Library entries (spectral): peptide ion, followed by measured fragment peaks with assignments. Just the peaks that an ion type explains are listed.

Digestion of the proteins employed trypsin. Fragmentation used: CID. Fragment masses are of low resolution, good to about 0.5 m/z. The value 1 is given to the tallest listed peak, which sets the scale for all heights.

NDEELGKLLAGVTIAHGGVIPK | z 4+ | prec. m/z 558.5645
- 407.39, Intensität 0.123 y13 3+
- 496.92, Intensität 0.186 y10 2+
- 506.79, Intensität 0.177 b9 2+
- 513.26, Intensität 0.153 y5
- 546.59, Intensität 0.167 y11 2+
- 574.87, Intensität 0.803 y12 2+
- 582.24, Intensität 0.134 y18 3+
- 601.19, Intensität 0.060 b5
- 610.53, Intensität 1.000 y13 2+
- 666.99, Intensität 0.227 y14 2+
- 668.27, Intensität 0.785 y20 3+
- 706.60, Intensität 0.241 y21 3+
- 786.42, Intensität 0.133 b7
- 899.46, Intensität 0.118 b8
Chance of being right: 99%

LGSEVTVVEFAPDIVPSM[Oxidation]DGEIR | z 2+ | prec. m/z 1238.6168
- 914.32, Intensität 0.101 b9
- 920.37, Intensität 1.000 y8
- 1019.39, Intensität 0.237 y9
- 1020.46, Intensität 0.171 y9 13C
- 1109.82, Intensität 0.501 y20 2+
- 1114.46, Intensität 0.121 y10-H2O or b11-H2O
- 1344.57, Intensität 0.946 y12
- 1345.65, Intensität 0.507 y12 13C
- 1415.70, Intensität 0.277 y13
- 1416.75, Intensität 0.090 y13 13C
- 1457.78, Intensität 0.179 b14
- 1556.78, Intensität 0.688 b15
- 1557.64, Intensität 0.224 b15 13C
- 1691.80, Intensität 0.102 y15
- 1790.66, Intensität 0.087 y16
- 1889.84, Intensität 0.114 y17
- 1990.85, Intensität 0.089 y18
Chance of being right: 99%

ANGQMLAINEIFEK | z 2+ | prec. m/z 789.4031
- 485.08, Intensität 0.096 b5-NH3
- 597.24, Intensität 0.104 b6-H2O
- 598.17, Intensität 0.156 b6-NH3
- 615.28, Intensität 0.316 b6
- 665.25, Intensität 0.090 y5
- 669.33, Intensität 0.175 b7-NH3
- 686.37, Intensität 0.105 b7
- 779.50, Intensität 0.816 y6
- 780.49, Intensität 1.000 precursor-H2O 2+
- 892.40, Intensität 0.397 y7
- 893.39, Intensität 0.208 y7 13C
- 963.50, Intensität 0.621 y8
- 964.52, Intensität 0.171 y8 13C
- 1076.59, Intensität 0.702 y9
- 1077.67, Intensität 0.350 y9 13C
- 1155.50, Intensität 0.144 b11
Chance of being right: 99%

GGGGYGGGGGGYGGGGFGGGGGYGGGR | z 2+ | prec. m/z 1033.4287
- 488.04, Intensität 0.276 b7-H2O
- 566.22, Intensität 0.199 y6
- 680.30, Intensität 0.244 y8
- 716.25, Intensität 0.216 b11-H2O
- 737.30, Intensität 0.260 y9
- 794.41, Intensität 0.846 y10
- 809.41, Intensität 0.133 y21 2+
- 837.93, Intensität 0.434 y22 2+
- 879.31, Intensität 0.292 b12-H2O
- 897.42, Intensität 0.147 b12
- 936.19, Intensität 0.463 b13-H2O
- 941.46, Intensität 0.261 y11
- 998.24, Intensität 0.530 y12
- 999.26, Intensität 0.277 y12 13C
- 1024.33, Intensität 0.126 precursor-H2O 2+
- 1055.40, Intensität 0.255 y13
- 1068.38, Intensität 0.175 b15
- 1107.38, Intensität 0.169 b16-H2O
- 1112.42, Intensität 0.309 y14
- 1169.51, Intensität 1.000 y15
- 1170.56, Intensität 0.370 y15 13C
- 1254.51, Intensität 0.362 b17-H2O
- 1311.51, Intensität 0.311 b18-H2O
- 1332.45, Intensität 0.302 y16
- 1389.63, Intensität 0.183 y17
- 1425.61, Intensität 0.187 b20-H2O
- 1443.67, Intensität 0.280 b20
- 1446.65, Intensität 0.142 y18
- 1503.67, Intensität 0.175 y19
- 1560.70, Intensität 0.473 y20
- 1617.58, Intensität 0.367 y21
- 1702.58, Intensität 0.209 b23-H2O
- 1816.71, Intensität 0.140 b25-H2O
Chance of being right: 99%